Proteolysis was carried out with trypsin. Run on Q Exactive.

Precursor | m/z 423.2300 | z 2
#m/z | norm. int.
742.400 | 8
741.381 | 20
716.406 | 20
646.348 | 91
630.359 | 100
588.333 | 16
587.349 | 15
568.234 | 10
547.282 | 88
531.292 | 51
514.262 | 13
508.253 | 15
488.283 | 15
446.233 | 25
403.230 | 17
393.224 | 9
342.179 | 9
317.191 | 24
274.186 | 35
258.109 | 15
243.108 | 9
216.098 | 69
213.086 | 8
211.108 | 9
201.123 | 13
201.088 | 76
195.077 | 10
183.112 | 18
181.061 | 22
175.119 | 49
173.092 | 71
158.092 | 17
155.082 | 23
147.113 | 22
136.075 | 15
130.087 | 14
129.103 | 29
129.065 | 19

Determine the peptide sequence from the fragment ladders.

At charge 2+, a precursor m/z of 423.2300 gives a neutral mass of 844.445 Da.

Reading from the C-terminal end, the y series starts at water plus a proton (19.018):
y1 175.119: +156.101 = R
y2 274.186: +99.067 = V
y3 403.230: +129.044 = E
y4 531.292: +128.062 = Q
y5 630.359: +99.067 = V
Between the last y ion and the whole peptide (MH+): 215.09 = maybe N + T, or Q + S; order not shown

Together the steps give [215.09 Da]VQEVR, with each open stretch written as its mass.

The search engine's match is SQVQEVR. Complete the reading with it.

215.09 Da is SQ, whose residues add up to 215.091.
Whole peptide: calculated 844.440 Da, measured 844.445.

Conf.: 90%
Annotation: y1 at 175.119 | y2 at 274.186 | y3 at 403.230 | y4 at 531.292 | y5 at 630.359 | b2 at 216.098 | y1-17 at 158.092 | y4-17 at 514.262 | y6-17 at 741.381